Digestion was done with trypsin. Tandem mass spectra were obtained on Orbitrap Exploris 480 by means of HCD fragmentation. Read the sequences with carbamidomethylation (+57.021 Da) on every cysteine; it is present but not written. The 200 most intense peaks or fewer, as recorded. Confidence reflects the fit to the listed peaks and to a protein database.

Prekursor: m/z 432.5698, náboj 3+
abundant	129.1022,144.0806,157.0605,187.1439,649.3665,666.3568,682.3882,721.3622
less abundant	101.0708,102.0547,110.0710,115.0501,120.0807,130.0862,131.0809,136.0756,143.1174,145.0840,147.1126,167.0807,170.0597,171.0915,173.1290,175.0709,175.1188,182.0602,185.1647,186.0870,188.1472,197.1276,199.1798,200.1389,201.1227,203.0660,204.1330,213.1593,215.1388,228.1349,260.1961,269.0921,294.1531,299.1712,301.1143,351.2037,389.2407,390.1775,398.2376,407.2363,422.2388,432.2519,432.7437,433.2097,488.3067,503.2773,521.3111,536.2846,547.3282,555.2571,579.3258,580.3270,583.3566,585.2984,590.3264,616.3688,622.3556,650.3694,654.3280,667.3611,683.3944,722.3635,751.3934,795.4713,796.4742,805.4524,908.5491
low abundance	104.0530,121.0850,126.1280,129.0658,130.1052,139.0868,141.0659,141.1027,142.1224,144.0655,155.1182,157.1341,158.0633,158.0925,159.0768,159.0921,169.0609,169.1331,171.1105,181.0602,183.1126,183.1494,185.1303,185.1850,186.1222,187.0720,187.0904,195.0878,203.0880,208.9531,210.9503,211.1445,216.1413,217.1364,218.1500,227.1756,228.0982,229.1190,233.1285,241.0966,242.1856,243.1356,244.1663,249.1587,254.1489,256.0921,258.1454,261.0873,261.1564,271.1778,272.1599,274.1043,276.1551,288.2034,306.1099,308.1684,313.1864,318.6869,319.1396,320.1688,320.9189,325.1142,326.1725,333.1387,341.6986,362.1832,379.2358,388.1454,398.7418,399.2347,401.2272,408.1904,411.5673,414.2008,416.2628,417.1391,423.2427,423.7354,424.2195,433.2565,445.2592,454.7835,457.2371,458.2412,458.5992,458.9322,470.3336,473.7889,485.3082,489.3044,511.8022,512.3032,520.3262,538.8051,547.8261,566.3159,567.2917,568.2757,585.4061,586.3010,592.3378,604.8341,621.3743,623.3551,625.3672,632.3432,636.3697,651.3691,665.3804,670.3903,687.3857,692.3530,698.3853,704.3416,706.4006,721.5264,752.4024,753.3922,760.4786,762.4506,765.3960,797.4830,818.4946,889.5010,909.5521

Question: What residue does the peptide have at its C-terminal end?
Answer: Lysine, i.e. K.

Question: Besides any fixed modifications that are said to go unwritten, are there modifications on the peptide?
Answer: No, nothing to report.

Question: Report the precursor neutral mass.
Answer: A neutral mass of 1294.688 Da follows from (m/z − 1.00728) × 3.

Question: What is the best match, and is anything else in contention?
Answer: {"SDANIIGHVLEK": "confident, 99%"}

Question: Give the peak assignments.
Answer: 102.0547 (imm. E); 110.0710 (imm. H); 129.1022 (y1-H2O); 130.0862 (y1-NH3); 130.1052 (y1-H2O isotope); 147.1126 (y1); 175.0709 (a2); 203.0660 (b2); 256.0921 (b3-H2O); 258.1454 (y2-H2O); 274.1043 (b3); 276.1551 (y2); 313.1864 (y5^2); 341.6986 (y6^2); 388.1454 (b4); 389.2407 (y3); 398.2376 (y7^2); 398.7418 (y7^2 isotope); 454.7835 (y8^2); 488.3067 (y4); 511.8022 (y9^2); 512.3032 (y9^2 isotope); 538.8051 (y10-NH3^2); 547.3282 (y10^2); 547.8261 (y10^2 isotope); 604.8341 (y11^2); 625.3672 (y5); 682.3882 (y6); 683.3944 (y6 isotope); 795.4713 (y7); 796.4742 (y7 isotope); 797.4830 (y7 2nd isotope); 908.5491 (y8); 909.5521 (y8 isotope)

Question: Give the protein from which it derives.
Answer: TonB-dependent receptor (DW712_06410, A0A414LGC4, Bacteroides intestinalis), residues 28 to 39 (not unique: other genes encoding it, 6).